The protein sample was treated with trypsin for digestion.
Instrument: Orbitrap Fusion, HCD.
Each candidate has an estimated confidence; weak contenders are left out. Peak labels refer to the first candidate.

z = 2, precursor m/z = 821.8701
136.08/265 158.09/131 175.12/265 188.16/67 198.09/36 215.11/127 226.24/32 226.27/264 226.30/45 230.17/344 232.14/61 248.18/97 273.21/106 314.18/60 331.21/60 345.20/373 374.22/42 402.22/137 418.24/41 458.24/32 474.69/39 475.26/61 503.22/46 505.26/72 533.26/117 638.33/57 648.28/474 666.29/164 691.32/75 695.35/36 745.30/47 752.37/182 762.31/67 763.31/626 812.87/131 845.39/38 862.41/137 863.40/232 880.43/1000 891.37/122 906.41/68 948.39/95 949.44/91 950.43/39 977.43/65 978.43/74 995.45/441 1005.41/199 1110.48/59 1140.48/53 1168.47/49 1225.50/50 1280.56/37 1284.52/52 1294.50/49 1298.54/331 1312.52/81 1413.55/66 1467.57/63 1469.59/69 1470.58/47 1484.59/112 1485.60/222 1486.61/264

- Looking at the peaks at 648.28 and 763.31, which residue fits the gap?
  The match is asparagine (N) with deamidation: gap 115.03, residue mass 115.03.

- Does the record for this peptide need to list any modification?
  Yes, the following: a TMT 6/10/11-plex tag on the N-terminus and deamidation on N5.

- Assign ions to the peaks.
  * 175.12 = y1 +R
* 232.14 = y2 +G
* 331.21 = y3 +V
* 418.24 = y4 +S
* 475.26 = y5 +G
* 638.33 = y6 +Y
* 695.35 = y7 +G
* 752.37 = y8 +G
* 880.43 = y9 +Q
* 995.45 = y10 +N(+0.98)
* 1110.48 = y11 +D
* 1298.54 = y13 +GM
* 345.20 = b1 +(+229.16)-D
* 402.22 = b2 +G
* 533.26 = b3 +M
* 648.28 = b4 +D
* 763.31 = b5 +N(+0.98)
* 891.37 = b6 +Q
* 948.39 = b7 +G
* 1005.41 = b8 +G
* 1168.47 = b9 +Y
* 1225.50 = b10 +G
* 1312.52 = b11 +S
* 158.09 = y1-NH3
* 215.11 = y2-NH3
* 314.18 = y3-NH3
* 458.24 = y5-NH3
* 862.41 = y9-H2O
* 863.40 = y9-NH3
* 977.43 = y10-H2O
* 978.43 = y10-NH3
* 745.30 = b5-H2O
* 1294.50 = b11-H2O
* 374.22 = a2
* 505.26 = a3
* 1140.48 = a9
* 812.87 = precursor-H2O++
* 136.08 = imm(Y)
* 230.17 = whole tag

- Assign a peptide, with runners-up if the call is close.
  (+229.16)-DGMDN(+0.98)QGGYGSVGR
Probability correct: 99%
Other contenders: nothing close

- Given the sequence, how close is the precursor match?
  We calculate m/z 821.8701, so the error is 0.0 ppm.